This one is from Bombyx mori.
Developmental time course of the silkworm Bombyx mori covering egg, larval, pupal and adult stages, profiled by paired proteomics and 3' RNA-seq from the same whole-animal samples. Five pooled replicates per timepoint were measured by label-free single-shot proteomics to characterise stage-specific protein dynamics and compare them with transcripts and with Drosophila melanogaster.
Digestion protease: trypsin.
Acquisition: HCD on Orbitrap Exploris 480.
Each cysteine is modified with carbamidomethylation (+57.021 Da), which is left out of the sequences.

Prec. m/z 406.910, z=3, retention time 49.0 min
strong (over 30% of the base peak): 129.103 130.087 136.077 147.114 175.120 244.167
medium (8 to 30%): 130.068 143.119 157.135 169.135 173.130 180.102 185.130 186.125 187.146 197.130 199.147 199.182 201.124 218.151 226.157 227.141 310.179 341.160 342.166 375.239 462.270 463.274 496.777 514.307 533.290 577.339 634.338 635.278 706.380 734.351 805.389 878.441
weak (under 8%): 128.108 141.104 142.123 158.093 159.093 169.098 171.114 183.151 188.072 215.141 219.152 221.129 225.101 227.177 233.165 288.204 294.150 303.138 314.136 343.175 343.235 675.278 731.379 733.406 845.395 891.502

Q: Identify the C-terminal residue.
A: That is lysine (K).

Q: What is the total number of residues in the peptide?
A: Its length is 11 residues.

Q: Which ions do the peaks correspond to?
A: 129.103 y1-H2O, 130.087 y1-NH3, 136.077 imm. Y, 147.114 y1, 199.182 a2, 227.177 b2, 310.179 y2, 496.777 y9++, 577.339 y5, 706.380 y6, 891.502 y8

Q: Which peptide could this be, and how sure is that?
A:
#1 ILTGKEGPIYK (almost certain)

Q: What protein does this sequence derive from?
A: Vitellogenin (VG, Q27309), residues 259 to 269 (other genes whose proteins hold it: 1).